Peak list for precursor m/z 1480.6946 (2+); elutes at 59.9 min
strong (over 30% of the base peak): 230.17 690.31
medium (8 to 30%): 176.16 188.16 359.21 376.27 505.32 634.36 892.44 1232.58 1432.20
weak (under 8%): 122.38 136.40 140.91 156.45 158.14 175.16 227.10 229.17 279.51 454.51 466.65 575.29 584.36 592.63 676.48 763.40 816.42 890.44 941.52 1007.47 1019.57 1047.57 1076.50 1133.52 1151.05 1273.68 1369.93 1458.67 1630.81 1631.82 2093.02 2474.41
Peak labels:
376.27  y1
505.32  y2
634.36  y3
763.40  y4
892.44  y5
1007.47  y6
359.21  b1
575.29  b3
690.31  b4
1047.57  b5
1630.81  b10
1076.50  y7-98
1133.52  y8-98
1232.58  y9-98
1019.57  a5
227.10  internal PE
584.36  internal K(+229.16)PE
230.17  tag ion
Candidate: (+229.16)-ESEDK(+229.16)PEIEDVGS(+79.97)DEEEEK(+229.16)
Estimated confidence: confident
Mods: a TMT 6/10/11-plex tag on the N-terminus, a TMT 6/10/11-plex tag on K5, phosphorylation on S13 and a TMT 6/10/11-plex tag on K19; Molecular formula: C112[13C]12H198N24[15N]3O53P; Calculated monoisotopic mass: 2959.3680 Da; Matched intensity: 68%; Backbone bonds with an ion: 11 of 18; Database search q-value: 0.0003; Protein match: Heat shock protein HSP 90-alpha (HSP90AA1, P07900); Protein positions: 251-269; Species: Homo sapiens; Neutral mass: 2959.375 Da; Residues whose order the peaks leave open: S2-E3, P6-D10, V11-S13

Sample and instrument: Derived from Homo sapiens. Sample details: strain: KKU-213; material: biliary tract cancer cells; extract: IMAC phosphopeptide enrichment. Digestion of the proteins employed trypsin. These spectra were measured on Q Exactive.